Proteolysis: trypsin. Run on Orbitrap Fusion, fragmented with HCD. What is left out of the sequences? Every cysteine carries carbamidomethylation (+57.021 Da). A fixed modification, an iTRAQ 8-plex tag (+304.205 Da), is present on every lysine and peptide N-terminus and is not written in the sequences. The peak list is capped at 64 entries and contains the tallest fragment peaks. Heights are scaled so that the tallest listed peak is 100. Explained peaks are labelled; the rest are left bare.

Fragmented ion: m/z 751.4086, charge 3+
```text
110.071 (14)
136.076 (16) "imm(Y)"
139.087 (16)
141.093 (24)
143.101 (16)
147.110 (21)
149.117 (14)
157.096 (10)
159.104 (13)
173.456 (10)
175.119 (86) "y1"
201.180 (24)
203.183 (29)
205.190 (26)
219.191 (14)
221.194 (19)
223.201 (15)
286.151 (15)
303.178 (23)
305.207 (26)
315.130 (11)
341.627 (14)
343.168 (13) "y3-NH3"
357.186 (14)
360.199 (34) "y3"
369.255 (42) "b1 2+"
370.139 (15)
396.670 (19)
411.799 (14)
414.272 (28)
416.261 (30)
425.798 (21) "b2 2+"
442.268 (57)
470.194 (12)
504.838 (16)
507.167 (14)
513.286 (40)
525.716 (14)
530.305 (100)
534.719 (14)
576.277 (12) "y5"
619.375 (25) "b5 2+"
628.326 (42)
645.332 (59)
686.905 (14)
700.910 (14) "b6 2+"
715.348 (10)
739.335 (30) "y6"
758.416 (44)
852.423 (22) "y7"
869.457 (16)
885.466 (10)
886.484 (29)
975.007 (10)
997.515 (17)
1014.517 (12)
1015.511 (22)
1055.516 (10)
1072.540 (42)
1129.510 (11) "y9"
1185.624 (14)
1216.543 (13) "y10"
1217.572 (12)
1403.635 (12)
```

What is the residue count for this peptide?
13 residues.

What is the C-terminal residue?
R (arginine).

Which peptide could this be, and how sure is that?
KLWSNYLYTDNAR
Assignment confidence: 99%